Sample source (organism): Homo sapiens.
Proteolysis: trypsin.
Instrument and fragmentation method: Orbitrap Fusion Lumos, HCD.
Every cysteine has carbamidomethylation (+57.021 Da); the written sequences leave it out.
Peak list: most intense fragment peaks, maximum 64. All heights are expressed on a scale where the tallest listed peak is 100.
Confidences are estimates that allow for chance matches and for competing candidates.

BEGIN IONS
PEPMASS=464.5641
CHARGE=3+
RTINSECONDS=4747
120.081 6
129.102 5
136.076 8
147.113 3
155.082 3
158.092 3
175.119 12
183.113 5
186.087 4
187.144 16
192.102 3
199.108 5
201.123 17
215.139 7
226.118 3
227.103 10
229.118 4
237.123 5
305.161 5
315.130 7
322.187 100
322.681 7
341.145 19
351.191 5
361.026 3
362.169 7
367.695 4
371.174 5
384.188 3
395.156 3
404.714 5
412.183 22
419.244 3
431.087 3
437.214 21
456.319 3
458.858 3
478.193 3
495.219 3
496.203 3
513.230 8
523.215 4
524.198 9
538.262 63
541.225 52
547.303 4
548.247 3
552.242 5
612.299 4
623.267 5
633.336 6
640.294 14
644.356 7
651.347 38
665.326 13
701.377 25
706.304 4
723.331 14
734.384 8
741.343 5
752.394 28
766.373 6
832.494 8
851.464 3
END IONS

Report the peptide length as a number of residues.
Number of residues: 12.

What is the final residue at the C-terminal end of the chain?
Arginine [R].

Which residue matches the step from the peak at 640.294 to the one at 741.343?
Between the peaks lies a gap of 101.049, matching threonine (T), for which the residue mass is 101.048.

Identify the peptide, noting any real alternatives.
1) PENAEVTLTDFR (0.99)

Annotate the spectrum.
Imm-F at 120.081 | y1-NH3 at 158.092 | y1 at 175.119 | internal VT-H2O at 183.113 | internal NA at 186.087 | internal TL-CO at 187.144 | a2 at 199.108 | internal VT at 201.123 | internal TL at 215.139 | b2 at 227.103 | internal EV at 229.118 | y2-NH3 at 305.161 | internal ENA at 315.130 | y2 at 322.187 | b3 at 341.145 | y6-H2O^2 at 367.695 | a4 at 384.188 | b4-NH3 at 395.156 | b4 at 412.183 | y3 at 437.214 | a5 at 513.230 | b5-H2O at 523.215 | b5-NH3 at 524.198 | y4 at 538.262 | b5 at 541.225 | a6 at 612.299 | b6-NH3 at 623.267 | y5-H2O at 633.336 | b6 at 640.294 | y5 at 651.347 | b7-H2O at 723.331 | y6-H2O at 734.384 | b7 at 741.343 | y6 at 752.394 | y7 at 851.464

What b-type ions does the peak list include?
b2, b3, b4, b5, b6 and b7.